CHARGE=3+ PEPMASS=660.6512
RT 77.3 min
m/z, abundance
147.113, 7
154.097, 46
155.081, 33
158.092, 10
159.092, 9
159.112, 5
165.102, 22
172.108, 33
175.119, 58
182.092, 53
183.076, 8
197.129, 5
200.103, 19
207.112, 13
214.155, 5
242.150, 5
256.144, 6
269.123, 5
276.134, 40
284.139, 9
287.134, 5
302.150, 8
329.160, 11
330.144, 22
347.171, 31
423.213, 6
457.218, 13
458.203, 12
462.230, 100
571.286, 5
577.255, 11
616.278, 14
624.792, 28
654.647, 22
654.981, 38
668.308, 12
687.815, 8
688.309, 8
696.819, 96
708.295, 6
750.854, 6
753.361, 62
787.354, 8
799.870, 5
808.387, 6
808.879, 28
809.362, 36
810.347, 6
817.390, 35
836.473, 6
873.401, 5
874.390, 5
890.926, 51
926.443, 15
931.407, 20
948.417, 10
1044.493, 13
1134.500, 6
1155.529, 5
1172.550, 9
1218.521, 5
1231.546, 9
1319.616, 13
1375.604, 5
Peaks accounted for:
462.230	y4+
696.819	y12++
753.361	y13++
175.119	y1+
182.092	b2-H2O+
890.926	y15++
276.134	internal FQ
654.981	prec-NH3+++
817.390	y14++
172.108	a2+
347.171	b3+
624.792	y10++
808.879	y14-NH3++
330.144	b3-NH3+
654.647	prec-H2O+++
200.103	b2+
926.443	y16++
616.278	y10-NH3++
457.218	b4-H2O+
458.203	b4-NH3+
668.308	y11++
329.160	b3-H2O+
577.255	y5+
158.092	y1-NH3+
948.417	y8-NH3+
1231.546	y10-NH3+
284.139	internal PW
159.092	W immonium
688.309	y12-NH3++
687.815	y12-H2O++
787.354	internal PWRTMD
183.076	b2-NH3+
808.387	y14-H2O++
1134.500	y9-NH3+
708.295	y6+
750.854	b13-H2O++
256.144	internal PW-CO
214.155	internal QI-CO
1375.604	y12-NH3+
571.286	b5-NH3+
287.134	y2-NH3+
242.150	internal QI
Candidate peptides:
- QAFQIGSPWRTMDASER - toss-up
- QAFQLGSPWRTMDASER - toss-up
These differ only by I and L, which have the same mass.

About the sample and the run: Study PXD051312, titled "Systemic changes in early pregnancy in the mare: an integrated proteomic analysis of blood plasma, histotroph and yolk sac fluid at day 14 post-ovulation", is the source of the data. Sample source (organism): Equus caballus. The protein sample was treated with trypsin for digestion. Fragmentation by HCD.